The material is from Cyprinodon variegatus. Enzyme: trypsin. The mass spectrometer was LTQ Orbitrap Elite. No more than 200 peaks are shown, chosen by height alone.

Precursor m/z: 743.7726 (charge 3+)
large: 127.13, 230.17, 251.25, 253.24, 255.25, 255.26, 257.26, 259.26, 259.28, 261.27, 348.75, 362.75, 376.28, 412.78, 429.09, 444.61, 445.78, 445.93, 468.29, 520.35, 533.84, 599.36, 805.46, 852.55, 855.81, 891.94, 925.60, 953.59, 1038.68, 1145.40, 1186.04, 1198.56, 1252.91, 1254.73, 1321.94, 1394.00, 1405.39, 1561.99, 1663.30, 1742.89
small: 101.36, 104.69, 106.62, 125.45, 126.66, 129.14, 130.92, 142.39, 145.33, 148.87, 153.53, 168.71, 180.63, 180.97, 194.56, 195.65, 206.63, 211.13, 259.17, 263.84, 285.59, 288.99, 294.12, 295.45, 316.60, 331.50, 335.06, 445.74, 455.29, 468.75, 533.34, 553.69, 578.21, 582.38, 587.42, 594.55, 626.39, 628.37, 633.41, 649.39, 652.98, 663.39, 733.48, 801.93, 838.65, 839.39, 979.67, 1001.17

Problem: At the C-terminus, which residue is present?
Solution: K, that is, lysine.

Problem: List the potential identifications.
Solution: [+229.1629]-K[+229.1629]HGATIMGAVGDAVSK[+229.1629]
Assignment confidence: 0.99

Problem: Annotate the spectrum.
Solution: [(376.28, "y1"), (633.41, "y4"), (805.46, "y6"), (587.42, "b1"), (362.75, "b2 2+"), (852.55, "b4"), (953.59, "b5"), (533.84, "b6 2+"), (599.36, "b7 2+"), (1254.73, "b8"), (663.39, "b9 2+"), (468.29, "b5-H2O 2+"), (925.60, "a5"), (230.17, "whole tag"), (127.13, "reporter"), (129.14, "reporter")]

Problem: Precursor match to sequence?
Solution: The m/z should be 743.7713 in theory, so the error is +1.8 ppm.

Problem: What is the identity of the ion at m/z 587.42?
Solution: The signal at m/z 587.42 is annotated b1: the first residue (K), charge 1+.

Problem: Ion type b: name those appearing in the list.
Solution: b1, b2, b4, b5, b6, b7, b8 and b9.